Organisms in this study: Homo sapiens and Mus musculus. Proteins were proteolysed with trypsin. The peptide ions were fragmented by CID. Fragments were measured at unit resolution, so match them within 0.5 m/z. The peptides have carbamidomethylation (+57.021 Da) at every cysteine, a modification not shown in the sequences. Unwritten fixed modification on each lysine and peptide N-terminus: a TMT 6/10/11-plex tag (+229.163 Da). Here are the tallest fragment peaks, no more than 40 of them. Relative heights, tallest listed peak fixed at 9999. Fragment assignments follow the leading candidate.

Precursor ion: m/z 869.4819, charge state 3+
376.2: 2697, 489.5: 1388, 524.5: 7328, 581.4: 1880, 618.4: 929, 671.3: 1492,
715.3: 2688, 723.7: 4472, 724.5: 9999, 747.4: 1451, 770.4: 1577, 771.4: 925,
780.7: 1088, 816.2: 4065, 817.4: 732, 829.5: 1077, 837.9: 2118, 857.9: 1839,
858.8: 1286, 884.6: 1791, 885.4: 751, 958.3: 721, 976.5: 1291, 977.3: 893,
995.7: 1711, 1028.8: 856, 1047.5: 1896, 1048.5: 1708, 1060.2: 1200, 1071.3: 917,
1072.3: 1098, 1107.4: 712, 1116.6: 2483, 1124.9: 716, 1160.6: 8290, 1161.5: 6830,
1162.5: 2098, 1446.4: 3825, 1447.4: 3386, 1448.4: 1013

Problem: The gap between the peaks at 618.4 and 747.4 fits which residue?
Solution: The gap equals 129.0 and corresponds to glutamate (E), which has a residue mass of 129.0.

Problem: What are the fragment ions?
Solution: 376.2 y1, 524.5 b7^2+, 618.4 y3, 671.3 b4, 715.3 y10-17^2+ or y10-18^2+, 723.7 y10^2+, 747.4 y4, 770.4 b5, 771.4 b5 isotope, 780.7 y11^2+, 816.2 b12^2+, 857.9 b13-18^2+ or b13-17^2+, 884.6 b6, 885.4 b6 isotope, 976.5 y6, 977.3 y6 isotope, 1047.5 b7, 1160.6 b8, 1161.5 b8 isotope

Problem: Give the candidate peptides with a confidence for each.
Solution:
#1 TNLIVNYLPQNMTQEELK [0.99]

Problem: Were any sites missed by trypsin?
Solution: None were missed.

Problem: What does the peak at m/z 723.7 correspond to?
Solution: It is y10^2+ at m/z 723.7: the last 10 residues (PQNMTQEELK), charge 2+.

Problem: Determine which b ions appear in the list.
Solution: b4, b5, b6, b7, b8 and b12.

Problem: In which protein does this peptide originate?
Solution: ELAV-like protein 2 (ELAVL2, Q12926, Homo sapiens), residues 39 to 56 (not unique: other genes encoding it, 1).